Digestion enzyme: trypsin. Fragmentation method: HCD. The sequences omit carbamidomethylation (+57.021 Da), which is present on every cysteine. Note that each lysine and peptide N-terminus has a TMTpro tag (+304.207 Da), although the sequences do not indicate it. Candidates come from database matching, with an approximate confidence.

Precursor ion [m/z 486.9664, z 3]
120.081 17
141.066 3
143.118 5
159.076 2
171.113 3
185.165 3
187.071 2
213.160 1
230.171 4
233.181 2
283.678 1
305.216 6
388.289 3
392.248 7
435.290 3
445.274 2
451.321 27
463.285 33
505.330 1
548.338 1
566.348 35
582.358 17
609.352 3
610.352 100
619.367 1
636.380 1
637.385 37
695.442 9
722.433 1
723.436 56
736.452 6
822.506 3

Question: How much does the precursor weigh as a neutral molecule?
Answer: 1457.877 Da = 3 × (m/z − 1.00728).

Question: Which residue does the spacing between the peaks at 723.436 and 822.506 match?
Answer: A residue mass of 99.068, that of valine (V), matches the observed gap of 99.070.

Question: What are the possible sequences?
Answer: SAFLVADK - 99%

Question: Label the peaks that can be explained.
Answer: immonium F (120.08) | internal-VA-CO (143.12) | internal-AD-CO (159.08) | internal-VA (171.11) | internal-LV-CO (185.17) | internal-AD (187.07) | internal-LV (213.16) | y2++ (283.68) | whole tag (305.22) | b1 (392.25) | a2 (435.29) | b2-H2O (445.27) | y1 (451.32) | b2 (463.29) | y2-H2O (548.34) | y2 (566.35) | a3 (582.36) | b3 (610.35) | y3 (637.39) | a4 (695.44) | b4 (723.44) | y4 (736.45) | b5 (822.51)

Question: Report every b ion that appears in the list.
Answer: b1, b2, b3, b4 and b5.

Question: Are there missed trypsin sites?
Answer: None present.

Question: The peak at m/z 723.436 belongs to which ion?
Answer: m/z 723.436 is b4: the first 4 residues (SAFL), charge 1+.

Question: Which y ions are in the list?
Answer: y1, y2, y3 and y4.